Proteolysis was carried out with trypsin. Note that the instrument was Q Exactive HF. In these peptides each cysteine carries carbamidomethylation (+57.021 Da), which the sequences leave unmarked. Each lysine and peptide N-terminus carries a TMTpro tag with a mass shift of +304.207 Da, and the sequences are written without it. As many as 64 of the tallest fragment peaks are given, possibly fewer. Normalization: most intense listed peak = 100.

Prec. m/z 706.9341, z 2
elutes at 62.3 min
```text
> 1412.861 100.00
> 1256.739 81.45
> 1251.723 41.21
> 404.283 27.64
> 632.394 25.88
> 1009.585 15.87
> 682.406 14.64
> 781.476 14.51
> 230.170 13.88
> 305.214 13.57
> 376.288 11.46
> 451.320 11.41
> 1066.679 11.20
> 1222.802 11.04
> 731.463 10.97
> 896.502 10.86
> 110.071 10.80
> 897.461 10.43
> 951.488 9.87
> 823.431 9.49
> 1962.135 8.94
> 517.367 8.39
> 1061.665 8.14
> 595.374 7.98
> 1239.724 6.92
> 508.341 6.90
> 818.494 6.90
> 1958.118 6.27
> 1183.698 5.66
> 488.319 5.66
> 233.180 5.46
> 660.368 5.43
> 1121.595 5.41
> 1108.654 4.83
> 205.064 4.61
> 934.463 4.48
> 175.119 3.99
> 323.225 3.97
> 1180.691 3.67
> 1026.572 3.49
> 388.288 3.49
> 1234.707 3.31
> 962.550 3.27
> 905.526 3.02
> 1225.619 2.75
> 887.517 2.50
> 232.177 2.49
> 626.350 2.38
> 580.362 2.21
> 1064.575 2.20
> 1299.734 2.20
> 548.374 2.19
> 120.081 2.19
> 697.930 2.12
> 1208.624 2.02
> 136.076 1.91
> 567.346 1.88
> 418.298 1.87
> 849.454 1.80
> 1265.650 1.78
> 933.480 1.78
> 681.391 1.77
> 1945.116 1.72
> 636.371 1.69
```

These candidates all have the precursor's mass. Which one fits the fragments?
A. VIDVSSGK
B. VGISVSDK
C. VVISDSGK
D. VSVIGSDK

Answer: A

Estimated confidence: firm, 99%
Annotation: 1412.86 prec | 404.28 b1 | 632.39 b3 | 1009.59 y7 | 682.41 y4 | 781.48 y5 | 305.21 tag ion | 376.29 a1 | 451.32 y1 | 731.46 b4 | 896.50 y6 | 517.37 b2 | 595.37 y3 | 508.34 y2 | 818.49 b5 | 962.55 b7 | 905.53 b6 | 887.52 b6-H2O | 697.93 prec-H2O++